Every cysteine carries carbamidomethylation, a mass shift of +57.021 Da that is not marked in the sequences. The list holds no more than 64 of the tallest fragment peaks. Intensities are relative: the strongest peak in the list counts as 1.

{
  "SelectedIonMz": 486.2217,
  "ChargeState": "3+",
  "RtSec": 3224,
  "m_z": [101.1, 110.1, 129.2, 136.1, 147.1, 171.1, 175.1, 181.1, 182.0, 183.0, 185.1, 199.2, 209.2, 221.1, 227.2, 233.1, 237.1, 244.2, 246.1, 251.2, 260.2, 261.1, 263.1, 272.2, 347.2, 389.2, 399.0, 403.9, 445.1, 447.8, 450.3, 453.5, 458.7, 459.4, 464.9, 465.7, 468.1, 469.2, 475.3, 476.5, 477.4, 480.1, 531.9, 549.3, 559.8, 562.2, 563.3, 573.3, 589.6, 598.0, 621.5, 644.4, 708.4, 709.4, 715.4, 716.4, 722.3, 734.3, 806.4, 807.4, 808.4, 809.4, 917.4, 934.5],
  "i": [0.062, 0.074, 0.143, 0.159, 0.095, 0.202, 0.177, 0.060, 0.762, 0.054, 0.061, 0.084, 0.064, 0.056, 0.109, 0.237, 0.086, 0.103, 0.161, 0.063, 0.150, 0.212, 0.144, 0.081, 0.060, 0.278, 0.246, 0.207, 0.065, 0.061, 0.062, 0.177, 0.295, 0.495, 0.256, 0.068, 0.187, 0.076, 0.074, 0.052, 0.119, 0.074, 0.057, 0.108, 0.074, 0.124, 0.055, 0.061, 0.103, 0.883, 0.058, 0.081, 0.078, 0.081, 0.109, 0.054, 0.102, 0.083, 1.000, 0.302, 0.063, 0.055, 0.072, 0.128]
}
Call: DM[Oxidation]PYQPFSKGDR - 0.99
Elemental formula: C63H93N17O21S
Bond coverage: 9 of 11
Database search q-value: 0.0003
Protein: Eukaryotic translation initiation factor 3 subunit D (Eif3d, O70194)
Position in protein: 27-38
Matched peaks: y1 175.1 | y3 347.2 | y4 475.3 | y5 562.2 | y6 709.4 | y6^3+ 237.1 | y7 806.4 | y7^2+ 403.9 | y8 934.5 | y8^2+ 468.1 | y9^2+ 549.3 | y10^2+ 598.0 | y10^3+ 399.0 | b2 263.1 | y2-H2O 272.2 | y8-H2O^2+ 458.7 | imm(Y) 136.1 | y5 isotope 563.3 | y7 isotope 807.4

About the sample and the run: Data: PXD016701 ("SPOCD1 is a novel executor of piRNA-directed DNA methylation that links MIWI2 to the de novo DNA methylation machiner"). The specimen is from Mus musculus. The study asks how the piRNA-guided protein MIWI2 directs de novo DNA methylation of young transposable elements in male foetal germ cells. Anti-HA affinity purifications from foetal testes of mice carrying HA-tagged SPOCD1 were compared with the same purification from wild-type testes to find SPOCD1-associated proteins, with lysates treated with benzonase. Digest: trypsin. MS/MS on Orbitrap Fusion Lumos, fragmentation by HCD. Fragment m/z values are accurate only to about 0.5.